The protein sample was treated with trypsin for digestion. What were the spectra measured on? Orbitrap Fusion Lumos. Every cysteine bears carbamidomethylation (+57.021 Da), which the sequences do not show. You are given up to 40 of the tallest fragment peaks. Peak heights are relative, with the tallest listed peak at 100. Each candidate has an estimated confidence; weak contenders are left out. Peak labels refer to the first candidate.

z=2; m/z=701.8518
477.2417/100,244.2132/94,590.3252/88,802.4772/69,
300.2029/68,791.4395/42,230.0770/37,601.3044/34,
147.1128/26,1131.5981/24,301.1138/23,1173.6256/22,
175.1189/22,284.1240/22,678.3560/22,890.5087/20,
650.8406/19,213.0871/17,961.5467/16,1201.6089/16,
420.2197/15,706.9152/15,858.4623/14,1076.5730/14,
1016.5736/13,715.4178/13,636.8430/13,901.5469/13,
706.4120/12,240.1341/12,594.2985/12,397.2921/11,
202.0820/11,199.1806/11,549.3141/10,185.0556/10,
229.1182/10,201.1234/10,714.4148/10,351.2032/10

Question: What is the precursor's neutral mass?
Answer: From (m/z − 1.00728) × 2 we get 1401.689 Da.

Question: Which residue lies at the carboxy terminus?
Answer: Arginine, R.

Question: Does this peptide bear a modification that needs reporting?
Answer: None.

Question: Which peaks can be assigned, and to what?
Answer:
175.1189  y1
549.3141  y4
678.3560  y5
791.4395  y6
890.5087  y7
961.5467  y8
1076.5730  y9
1173.6256  y10
230.0770  b2
202.0820  a2
284.1240  int. PDA

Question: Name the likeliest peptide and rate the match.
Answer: NDPDAVIEFVQR
Confidence in the match: almost certain, 99%